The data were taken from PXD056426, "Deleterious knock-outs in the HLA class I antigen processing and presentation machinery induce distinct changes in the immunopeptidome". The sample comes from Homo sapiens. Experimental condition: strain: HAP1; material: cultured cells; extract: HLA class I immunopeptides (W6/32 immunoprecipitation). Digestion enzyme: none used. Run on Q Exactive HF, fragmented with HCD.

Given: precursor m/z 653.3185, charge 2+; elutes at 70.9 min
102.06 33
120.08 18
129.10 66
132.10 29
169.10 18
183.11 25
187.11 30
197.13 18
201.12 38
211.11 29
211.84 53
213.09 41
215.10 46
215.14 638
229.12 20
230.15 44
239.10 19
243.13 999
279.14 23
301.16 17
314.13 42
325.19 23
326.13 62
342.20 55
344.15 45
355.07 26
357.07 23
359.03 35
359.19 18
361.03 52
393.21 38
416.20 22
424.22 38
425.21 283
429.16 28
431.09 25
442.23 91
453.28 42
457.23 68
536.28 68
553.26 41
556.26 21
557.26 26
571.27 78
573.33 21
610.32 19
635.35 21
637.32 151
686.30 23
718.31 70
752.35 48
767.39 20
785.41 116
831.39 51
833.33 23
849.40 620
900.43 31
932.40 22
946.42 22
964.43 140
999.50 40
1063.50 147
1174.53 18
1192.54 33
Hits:
1. IEVDPDTKEM(ox)L: 99%
PTMs: oxidation on M10 | Calculated mass: 1304.6170 Da | Backbone bonds with an ion: 9 of 10 | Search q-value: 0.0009 | From protein: Small ribosomal subunit protein eS17 (RPS17, P08708) | Position in protein: 96-106 | Species: Homo sapiens | Observed mass: 1304.622 Da | Stretches of unproven order: K8-E9
Assignments: 132.10 is y1, 279.14 is y2, 536.28 is y4, 637.32 is y5, 752.35 is y6, 849.40 is y7, 425.21 is y7 2+, 964.43 is y8, 1063.50 is y9, 1192.54 is y10, 243.13 is b2, 342.20 is b3, 457.23 is b4, 1174.53 is b10, 573.33 is y5-CH4SO, 785.41 is y7-CH4SO, 831.39 is y7-H2O, 393.21 is y7-CH4SO 2+, 416.20 is y7-H2O 2+, 900.43 is y8-CH4SO, 946.42 is y8-H2O, 999.50 is y9-CH4SO, 215.14 is a2, 187.11 is int. VD-CO, 201.12 is int. EV-CO, 211.11 is int. EV-H2O, 213.09 is int. DP, 215.10 is int. VD, 229.12 is int. EV, 230.15 is int. TK, 314.13 is int. PDT, 326.13 is int. EVD-H2O, 344.15 is int. EVD, 359.19 is int. TKE, 429.16 is int. DPDT, 442.23 is int. PDTK, 571.27 is int. PDTKE, 718.31 is int. PDTKEM(ox), 102.06 is imm(E)